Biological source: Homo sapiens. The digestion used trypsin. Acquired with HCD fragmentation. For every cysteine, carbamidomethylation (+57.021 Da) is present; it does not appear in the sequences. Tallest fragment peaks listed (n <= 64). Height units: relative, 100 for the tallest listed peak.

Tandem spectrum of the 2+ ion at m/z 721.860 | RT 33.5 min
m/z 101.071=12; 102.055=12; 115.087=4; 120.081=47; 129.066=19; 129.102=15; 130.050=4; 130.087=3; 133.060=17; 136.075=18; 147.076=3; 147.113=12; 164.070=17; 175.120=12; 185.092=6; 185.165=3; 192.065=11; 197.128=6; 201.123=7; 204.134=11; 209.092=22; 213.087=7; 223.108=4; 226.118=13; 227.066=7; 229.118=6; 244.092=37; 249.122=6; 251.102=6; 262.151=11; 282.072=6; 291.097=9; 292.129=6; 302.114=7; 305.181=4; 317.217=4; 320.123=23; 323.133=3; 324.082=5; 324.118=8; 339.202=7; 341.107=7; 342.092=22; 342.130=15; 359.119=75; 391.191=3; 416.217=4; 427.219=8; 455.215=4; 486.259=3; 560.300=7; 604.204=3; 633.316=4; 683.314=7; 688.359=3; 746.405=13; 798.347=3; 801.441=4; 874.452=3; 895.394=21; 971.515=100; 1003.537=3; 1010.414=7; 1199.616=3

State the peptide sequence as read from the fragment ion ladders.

Precursor neutral mass is 1441.705 Da (m/z 721.860, charge state 2+).

The y-ion series, read from the C-terminus, with a start of 19.018 (water plus a proton):
y1 175.120: +156.102 = R
y2 262.151: +87.031 = S
y3 391.191: +129.040 = E
y5 633.316: +242.125 = perhaps E + L/I, or K + N (order unknown)
y6 746.405: +113.089 = L/I
y7 874.452: +128.047 = Q
y8 971.515: +97.063 = P
y10 1199.616: +228.101 = perhaps D + L/I, or E + V, or M + P, or N + N (order unknown)
What is left from the last y ion to MH+: 243.10 = perhaps D + Q, or E + N, or G + W (order unknown)

The b-ion series, read from the N-terminus, with a start of 1.007 (one proton):
b2 244.092: +243.085 = perhaps D + Q, or E + N, or G + W (order unknown)
b3 359.119: +115.027 = maybe D

The complement of y 971.515 lies 113.09 from b 359.119: L/I

Together the steps give <243.085><115.027>LPQL<242.125>ESR, with each open stretch written as its mass. L is written for L/I.

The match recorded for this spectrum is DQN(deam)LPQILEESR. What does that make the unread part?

DQ weighs 243.086, for the gap of 243.085.
N(deam) weighs 115.027, for the gap of 115.027.
LE weighs 242.127, for the gap of 242.125.
Calculated mass 1441.705 Da; observed 1441.705 Da.

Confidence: very high
Annotated peaks:
- y1, 175.120
- y2, 262.151
- y3, 391.191
- y5, 633.316
- y6, 746.405
- y7, 874.452
- y8, 971.515
- y8++, 486.259
- y10, 1199.616
- b2, 244.092
- b3, 359.119
- b2-NH3, 227.066
- b3-H2O, 341.107
- b3-NH3, 342.092
- internal-LPQ, 339.202
- imm Q, 101.071
- imm E, 102.055